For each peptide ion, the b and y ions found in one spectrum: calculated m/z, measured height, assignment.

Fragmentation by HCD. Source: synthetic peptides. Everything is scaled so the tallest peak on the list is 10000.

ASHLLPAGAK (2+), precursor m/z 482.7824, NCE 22
147.113/400 = y1,
159.076/100 = b2,
275.171/200 = y3,
296.135/1899 = b3,
403.748/10000 = y8²⁺,
409.219/1600 = b4,
443.261/1700 = y5,
447.264/1600 = y9²⁺,
522.303/1200 = b5,
556.345/2500 = y6,
669.429/2600 = y7,
747.415/100 = b8,
806.488/300 = y8,
818.452/400 = b9

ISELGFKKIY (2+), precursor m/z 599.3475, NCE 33
182.081/5200 = y1,
201.123/4800 = b2,
295.165/2500 = y2,
330.166/4900 = b3,
423.260/3301 = y3,
434.768/3301 = y7²⁺,
452.269/2300 = b8²⁺,
499.289/2900 = y8²⁺,
508.811/2300 = b9²⁺,
542.805/10000 = y9²⁺,
551.355/2500 = y4,
647.340/600 = b6,
698.424/1400 = y5,
755.445/6201 = y6,
775.435/700 = b7,
868.529/4399 = y7,
903.530/8398 = b8,
997.572/2200 = y8,
1016.614/1400 = b9,
1084.604/4700 = y9

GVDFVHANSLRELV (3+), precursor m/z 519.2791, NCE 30
118.086/200 = y1,
157.097/2000 = b2,
231.170/200 = y2,
272.124/500 = b3,
516.314/300 = y4,
519.788/5200 = y9²⁺,
569.322/1100 = y10²⁺,
629.398/300 = y5,
642.857/1600 = y11²⁺,
663.333/200 = b12²⁺,
700.370/10000 = y12²⁺,
716.430/600 = y6,
830.473/1400 = y7,
901.510/2400 = y8,
1038.569/1300 = y9,
1137.637/100 = y10

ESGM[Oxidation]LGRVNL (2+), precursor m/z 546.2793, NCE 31
132.102/1000 = y1,
217.082/400 = b2,
246.145/1000 = y2,
274.103/500 = b3,
409.731/200 = y7²⁺,
421.139/600 = b4,
501.314/700 = y4,
558.336/10000 = y5,
671.420/6499 = y6,
747.345/500 = b7,
875.477/2000 = y8,
960.457/400 = b9,
962.509/400 = y9